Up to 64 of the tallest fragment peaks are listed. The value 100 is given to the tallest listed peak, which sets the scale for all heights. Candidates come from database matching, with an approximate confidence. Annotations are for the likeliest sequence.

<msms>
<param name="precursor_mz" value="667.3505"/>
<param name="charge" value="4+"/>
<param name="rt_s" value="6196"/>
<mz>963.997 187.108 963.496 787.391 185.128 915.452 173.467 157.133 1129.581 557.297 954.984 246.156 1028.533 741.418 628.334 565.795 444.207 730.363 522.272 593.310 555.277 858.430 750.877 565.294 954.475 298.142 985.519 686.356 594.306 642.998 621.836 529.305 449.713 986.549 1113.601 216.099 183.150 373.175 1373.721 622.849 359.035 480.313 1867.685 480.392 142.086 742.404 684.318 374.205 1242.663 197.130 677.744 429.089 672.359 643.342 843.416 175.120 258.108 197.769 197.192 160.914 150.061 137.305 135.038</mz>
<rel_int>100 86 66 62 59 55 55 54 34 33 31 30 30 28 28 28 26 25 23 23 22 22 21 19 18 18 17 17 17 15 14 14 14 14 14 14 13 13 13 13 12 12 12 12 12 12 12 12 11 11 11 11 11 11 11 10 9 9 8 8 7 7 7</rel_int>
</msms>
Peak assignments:
157.13 → a(2)
175.12 → y(1)
185.13 → b(2)
216.10 → internal-SQ
246.16 → y(2)
258.11 → internal-QE
373.18 → internal-GEK(cm)
449.71 → y(8)-NH3 2+
522.27 → y(4)
555.28 → internal-PLSQE
565.29 → y(10) 2+
593.31 → y(5)
621.84 → y(11) 2+
628.33 → b(6)
686.36 → y(12) 2+
730.36 → y(6)
741.42 → b(7)
742.40 → y(19) 3+
750.88 → y(13) 2+
787.39 → y(7)
858.43 → y(15) 2+
915.45 → y(8)
954.48 → y(17)-H2O 2+
954.98 → y(17)-NH3 2+
963.50 → y(17) 2+
964.00 → y(17) 2+ M+1
1028.53 → y(9)
1129.58 → y(10)
1242.66 → y(11)
Potential peptides:
* IAAGEK(cm)IPLSQEEITLQGHAFEAR (0.70)
Observed mass: 2665.373 Da

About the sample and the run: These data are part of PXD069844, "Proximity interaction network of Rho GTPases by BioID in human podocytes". Species: Homo sapiens. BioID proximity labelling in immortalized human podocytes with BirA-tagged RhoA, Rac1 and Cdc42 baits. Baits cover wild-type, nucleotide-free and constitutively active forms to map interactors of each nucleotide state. Conditions of this sample: material: immortalized podocytes, streptavidin pulldown. The peptides result from digestion with trypsin. Measured on Orbitrap Fusion.